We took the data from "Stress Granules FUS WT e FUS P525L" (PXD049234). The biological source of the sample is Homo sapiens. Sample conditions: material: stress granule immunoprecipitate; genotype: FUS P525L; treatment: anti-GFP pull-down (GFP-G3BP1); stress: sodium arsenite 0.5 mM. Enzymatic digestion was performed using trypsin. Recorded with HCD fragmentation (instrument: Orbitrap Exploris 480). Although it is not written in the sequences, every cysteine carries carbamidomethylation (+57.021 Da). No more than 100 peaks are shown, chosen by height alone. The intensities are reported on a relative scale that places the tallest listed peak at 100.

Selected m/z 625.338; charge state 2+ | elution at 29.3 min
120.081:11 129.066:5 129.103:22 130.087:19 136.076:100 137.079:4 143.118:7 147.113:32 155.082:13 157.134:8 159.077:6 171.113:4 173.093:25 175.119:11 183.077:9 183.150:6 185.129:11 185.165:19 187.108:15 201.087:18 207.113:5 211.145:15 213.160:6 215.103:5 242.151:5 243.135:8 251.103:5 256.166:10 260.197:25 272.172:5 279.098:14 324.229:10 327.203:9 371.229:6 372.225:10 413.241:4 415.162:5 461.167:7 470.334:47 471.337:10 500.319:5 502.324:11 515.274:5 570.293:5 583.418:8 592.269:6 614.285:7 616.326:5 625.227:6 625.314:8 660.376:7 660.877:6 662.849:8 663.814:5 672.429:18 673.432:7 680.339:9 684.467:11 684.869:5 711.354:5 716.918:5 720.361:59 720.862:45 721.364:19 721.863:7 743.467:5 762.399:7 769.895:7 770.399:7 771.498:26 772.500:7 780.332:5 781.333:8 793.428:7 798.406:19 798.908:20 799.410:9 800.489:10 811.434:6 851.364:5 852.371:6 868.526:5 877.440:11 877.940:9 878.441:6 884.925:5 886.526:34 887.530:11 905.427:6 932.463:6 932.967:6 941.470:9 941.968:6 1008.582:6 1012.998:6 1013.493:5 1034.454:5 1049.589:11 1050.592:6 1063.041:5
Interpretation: EAYDSTLPLIK
Confidence: 99%
Modifications: none
Elemental formula: C57H92N12O19
Calculated monoisotopic mass: 1248.6602 Da
Backbone bonds with an ion: 8 of 10
Species: Homo sapiens
Observed mass: 1248.661 Da
Order not shown by the fragments: E1-A2, P8-L9
Matched peaks:
ion	m/z
y1	147.113
y2	260.197
y4	470.334
y5	583.418
y6	684.467
y7	771.498
y8	886.526
y9	1049.589
b2	201.087
y1-H2O	129.103
y1-NH3	130.087
b2-H2O	183.077
b4-H2O	461.167
a2	173.093
int(LPL)	324.229
Y immonium	136.076
Y immonium iso1	137.079
y4 iso1	471.337
y7 iso1	772.500
y8 iso1	887.530
y9 iso1	1050.592
Another precursor seems to contribute: LAAAILGGVDQIHIKPGAK, 3+, precursor 624.71. Ions: b2 185.129, b3 256.166, b4 327.203, y4 372.225, y5 500.319